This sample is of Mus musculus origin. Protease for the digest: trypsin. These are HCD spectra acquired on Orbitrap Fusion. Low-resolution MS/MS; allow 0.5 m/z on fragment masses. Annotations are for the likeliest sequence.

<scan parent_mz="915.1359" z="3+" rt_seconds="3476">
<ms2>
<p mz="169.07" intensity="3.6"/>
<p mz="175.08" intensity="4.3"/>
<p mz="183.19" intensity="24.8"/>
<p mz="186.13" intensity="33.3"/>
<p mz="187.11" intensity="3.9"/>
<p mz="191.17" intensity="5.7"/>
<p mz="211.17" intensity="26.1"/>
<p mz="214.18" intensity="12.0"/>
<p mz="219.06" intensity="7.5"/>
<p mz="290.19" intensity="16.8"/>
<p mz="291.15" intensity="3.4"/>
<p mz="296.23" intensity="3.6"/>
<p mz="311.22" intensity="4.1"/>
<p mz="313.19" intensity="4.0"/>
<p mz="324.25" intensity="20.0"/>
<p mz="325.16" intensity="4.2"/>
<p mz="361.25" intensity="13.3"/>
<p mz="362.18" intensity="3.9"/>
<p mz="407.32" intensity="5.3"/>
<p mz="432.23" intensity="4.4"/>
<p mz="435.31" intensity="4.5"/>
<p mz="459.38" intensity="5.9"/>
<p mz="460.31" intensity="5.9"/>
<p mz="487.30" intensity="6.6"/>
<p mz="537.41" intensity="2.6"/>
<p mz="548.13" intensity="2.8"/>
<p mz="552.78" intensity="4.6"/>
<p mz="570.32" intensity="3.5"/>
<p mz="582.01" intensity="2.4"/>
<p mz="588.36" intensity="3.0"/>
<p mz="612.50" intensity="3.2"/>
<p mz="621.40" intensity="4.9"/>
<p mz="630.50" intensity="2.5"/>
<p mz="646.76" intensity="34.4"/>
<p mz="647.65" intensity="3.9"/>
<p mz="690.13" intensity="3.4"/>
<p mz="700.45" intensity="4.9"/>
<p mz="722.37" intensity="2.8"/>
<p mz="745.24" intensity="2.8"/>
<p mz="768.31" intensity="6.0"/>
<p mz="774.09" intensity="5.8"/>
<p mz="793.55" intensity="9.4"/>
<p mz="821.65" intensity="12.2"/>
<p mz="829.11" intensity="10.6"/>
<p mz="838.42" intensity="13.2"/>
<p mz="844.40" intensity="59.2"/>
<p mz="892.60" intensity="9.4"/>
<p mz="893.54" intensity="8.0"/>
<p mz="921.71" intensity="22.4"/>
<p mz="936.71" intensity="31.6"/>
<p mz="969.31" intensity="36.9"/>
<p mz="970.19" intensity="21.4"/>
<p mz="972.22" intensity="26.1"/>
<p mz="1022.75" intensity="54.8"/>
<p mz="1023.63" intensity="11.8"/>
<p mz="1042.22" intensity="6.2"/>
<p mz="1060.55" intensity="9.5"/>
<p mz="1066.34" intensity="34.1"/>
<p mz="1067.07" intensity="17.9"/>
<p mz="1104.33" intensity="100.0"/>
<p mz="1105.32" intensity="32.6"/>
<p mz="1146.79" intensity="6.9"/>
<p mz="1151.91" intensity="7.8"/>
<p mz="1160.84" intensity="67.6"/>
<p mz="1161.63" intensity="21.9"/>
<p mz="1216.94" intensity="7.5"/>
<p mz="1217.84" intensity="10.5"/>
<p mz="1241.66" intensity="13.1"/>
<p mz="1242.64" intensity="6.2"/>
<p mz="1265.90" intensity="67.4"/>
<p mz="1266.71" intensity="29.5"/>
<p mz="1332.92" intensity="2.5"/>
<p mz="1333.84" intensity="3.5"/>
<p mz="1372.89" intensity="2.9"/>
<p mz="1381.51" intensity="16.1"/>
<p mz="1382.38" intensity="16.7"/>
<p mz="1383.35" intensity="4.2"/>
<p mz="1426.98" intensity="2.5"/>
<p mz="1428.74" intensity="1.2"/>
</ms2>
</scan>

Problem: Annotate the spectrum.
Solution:
y1+ +R 175.08
y6+ 722.37
y8+ +VA 892.60
y11+ +HPD 1241.66
y11++ 621.40
y15++ 829.11
y17++ +SQ 936.71
y18++ +A 972.22
y19++ +T 1022.75
y21++ +LY 1160.84
y23++ +PI 1265.90
y23+++ 844.40
b2+ +NV 214.18
b3+ +P 311.22
b5+ +IL 537.41
b6+ +Y 700.45
b4-NH3+ 407.32
a2+ 186.13
y7+ or y14++ 793.55
y20++ or y10+ 1104.33
y11+ isotope 1242.64

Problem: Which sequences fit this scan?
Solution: NVPILYTASQACLQHPDVAAYKANR
How sure: confident

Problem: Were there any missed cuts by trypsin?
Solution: Yes: after K22 (1 in all).

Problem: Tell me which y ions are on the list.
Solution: y1, y6, y8, y11, y15, y17, y18, y19, y21 and y23.

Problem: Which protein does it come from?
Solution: Catenin alpha-1 (Ctnna1, P26231), residues 217 to 241.

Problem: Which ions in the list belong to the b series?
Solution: b2, b3, b5 and b6.